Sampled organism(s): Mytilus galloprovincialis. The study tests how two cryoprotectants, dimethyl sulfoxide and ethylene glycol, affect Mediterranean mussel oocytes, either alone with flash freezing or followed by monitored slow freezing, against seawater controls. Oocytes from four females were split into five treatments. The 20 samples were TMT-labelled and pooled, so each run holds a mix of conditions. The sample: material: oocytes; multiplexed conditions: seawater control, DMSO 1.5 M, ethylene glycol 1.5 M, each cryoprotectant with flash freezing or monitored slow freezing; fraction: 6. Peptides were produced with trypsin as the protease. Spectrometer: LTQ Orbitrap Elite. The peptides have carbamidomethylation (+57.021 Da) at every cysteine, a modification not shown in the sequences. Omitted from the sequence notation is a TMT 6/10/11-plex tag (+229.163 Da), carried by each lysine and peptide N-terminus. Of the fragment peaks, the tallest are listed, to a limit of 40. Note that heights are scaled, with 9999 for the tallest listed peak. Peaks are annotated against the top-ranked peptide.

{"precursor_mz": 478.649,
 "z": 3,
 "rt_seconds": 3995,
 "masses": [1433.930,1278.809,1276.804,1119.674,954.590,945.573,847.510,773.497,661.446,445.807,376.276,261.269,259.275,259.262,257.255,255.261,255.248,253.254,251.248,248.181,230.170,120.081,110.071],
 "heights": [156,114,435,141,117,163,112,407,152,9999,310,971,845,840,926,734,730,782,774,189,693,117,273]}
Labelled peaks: {"376.276": "y1+", "661.446": "y4+", "847.510": "y6+", "773.497": "b3+", "945.573": "b5+", "1433.930": "p+", "230.170": "cleaved tag"}
Sequence: KADATIK
Chance of being right: 90%
Other candidates: -
PTMs: only the fixed ones
Elemental formula: C56[13C]12H119N12[15N]3O17
Matched intensity: 10%
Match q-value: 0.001
From protein: Contactin associated protein-like 2 (MGAL_10B003110, A0A8B6G025)
Protein's organism: Mytilus galloprovincialis
Neutral mass: 1432.925 Da
Order not fixed by the main ion series: A2-D3, A4-T5